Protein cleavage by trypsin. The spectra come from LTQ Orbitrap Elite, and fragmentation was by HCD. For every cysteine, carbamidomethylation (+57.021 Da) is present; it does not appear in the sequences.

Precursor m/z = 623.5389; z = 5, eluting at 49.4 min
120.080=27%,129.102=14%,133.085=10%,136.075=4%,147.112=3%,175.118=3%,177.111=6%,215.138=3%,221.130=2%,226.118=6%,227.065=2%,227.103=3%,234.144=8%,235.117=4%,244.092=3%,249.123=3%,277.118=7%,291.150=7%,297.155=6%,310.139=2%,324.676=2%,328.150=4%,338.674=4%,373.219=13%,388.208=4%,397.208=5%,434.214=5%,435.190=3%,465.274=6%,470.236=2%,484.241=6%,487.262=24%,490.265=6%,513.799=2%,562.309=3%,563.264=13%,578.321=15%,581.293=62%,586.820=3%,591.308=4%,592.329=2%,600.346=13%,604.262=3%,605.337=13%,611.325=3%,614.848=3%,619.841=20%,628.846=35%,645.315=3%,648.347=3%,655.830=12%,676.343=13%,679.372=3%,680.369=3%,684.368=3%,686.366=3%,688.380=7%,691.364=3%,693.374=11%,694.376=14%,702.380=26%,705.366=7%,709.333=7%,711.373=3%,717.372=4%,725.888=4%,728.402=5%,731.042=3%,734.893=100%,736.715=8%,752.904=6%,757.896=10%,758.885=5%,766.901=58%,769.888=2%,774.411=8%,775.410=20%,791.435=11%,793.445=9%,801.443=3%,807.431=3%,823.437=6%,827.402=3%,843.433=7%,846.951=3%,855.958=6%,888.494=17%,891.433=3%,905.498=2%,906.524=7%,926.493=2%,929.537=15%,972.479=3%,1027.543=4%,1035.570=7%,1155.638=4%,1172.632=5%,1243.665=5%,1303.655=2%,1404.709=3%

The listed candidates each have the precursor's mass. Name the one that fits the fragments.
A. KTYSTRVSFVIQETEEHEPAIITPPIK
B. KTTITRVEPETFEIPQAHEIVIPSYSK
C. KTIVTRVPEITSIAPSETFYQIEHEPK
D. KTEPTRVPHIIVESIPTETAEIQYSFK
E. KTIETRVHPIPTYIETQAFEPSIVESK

Best fit: B

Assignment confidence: 99%
Peaks accounted for:
120.080	F immonium
129.102	y1-H2O
136.075	Y immonium
147.112	y1
215.138	internal TI
221.130	internal TF-CO
226.118	internal PQ
227.103	internal EP
234.144	y2
249.123	internal TF
277.118	internal FE
291.150	y5(2+)
297.155	internal PQA
310.139	internal PET-H2O
328.150	internal PET
397.208	y3
434.214	internal PQAH
435.190	internal PSYS
465.274	b8(2+)
484.241	y4
490.265	y13(3+)
513.799	b9(2+)
578.321	b10(2+)
581.293	y5
586.820	y10(2+)
604.262	internal PETFE
619.841	b11-H2O(2+)
628.846	b11(2+)
676.343	internal PQAHEI
686.366	y12(2+)
693.374	b12-H2O(2+)
694.376	y6
702.380	b12(2+)
725.888	y13-H2O(2+)
734.893	y13(2+)
736.715	b19(3+)
757.896	b13-H2O(2+)
766.901	b13(2+)
774.411	b20(3+)
791.435	y14(2+)
793.445	y7
807.431	b21(3+)
823.437	b14(2+)
846.951	y15-H2O(2+)
855.958	y15(2+)
906.524	y8
929.537	b8
1035.570	y9
1155.638	b10
1172.632	y10
1243.665	y11